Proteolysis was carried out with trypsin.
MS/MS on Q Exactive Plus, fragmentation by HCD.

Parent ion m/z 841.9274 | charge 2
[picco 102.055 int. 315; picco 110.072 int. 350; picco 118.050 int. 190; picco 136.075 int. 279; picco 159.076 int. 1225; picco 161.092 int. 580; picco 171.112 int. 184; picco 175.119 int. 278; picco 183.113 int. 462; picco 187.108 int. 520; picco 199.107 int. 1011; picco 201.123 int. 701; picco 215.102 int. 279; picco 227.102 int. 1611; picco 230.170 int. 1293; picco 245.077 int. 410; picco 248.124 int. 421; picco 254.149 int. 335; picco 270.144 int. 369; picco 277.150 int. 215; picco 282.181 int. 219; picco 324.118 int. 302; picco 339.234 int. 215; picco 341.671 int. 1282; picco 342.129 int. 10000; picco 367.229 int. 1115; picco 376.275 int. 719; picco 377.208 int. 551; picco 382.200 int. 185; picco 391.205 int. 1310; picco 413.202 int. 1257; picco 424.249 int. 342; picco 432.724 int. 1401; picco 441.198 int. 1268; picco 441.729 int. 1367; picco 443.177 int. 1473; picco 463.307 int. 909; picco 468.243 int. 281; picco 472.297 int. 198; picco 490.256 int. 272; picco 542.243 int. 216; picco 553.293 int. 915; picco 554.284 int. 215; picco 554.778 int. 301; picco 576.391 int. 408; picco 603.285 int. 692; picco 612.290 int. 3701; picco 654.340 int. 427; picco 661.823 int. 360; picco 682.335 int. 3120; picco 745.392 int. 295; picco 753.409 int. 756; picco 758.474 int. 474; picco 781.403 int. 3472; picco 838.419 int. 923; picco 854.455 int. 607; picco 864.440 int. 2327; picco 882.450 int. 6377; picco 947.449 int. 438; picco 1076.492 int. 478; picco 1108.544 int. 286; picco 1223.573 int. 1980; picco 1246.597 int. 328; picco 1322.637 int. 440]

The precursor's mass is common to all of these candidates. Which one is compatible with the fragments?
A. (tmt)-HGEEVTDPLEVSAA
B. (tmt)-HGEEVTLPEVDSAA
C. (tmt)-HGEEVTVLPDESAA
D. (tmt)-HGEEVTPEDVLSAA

Option D. b and y ions with a match: 8 for A, 8 for B, 8 for C and 15 for D.

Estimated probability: 0.99
What each peak is: y2 = 161.092; y3 = 248.124; b1 = 367.229; b2 = 424.249; b3 = 553.293; b4 = 682.335; b5 = 781.403; b6 = 882.450; b7 2+ = 490.256; b8 = 1108.544; b8 2+ = 554.778; b9 = 1223.573; b9 2+ = 612.290; b10 = 1322.637; b10 2+ = 661.823; b6-H2O = 864.440; b9-H2O 2+ = 603.285; a1 = 339.234; a4 = 654.340; a5 = 753.409; a6 = 854.455; int SA = 159.076; int TP-CO = 171.112; int VT-H2O = 183.113; int DV-CO = 187.108; int TP = 199.107; int VT = 201.123; int DV = 215.102; int PE = 227.102; int ED = 245.077; int PED-H2O = 324.118; int PED = 342.129; int PEDV = 441.198; int TPED = 443.177; int PEDVL = 554.284; Imm-E = 102.055; Imm-H = 110.072; tag ion = 230.170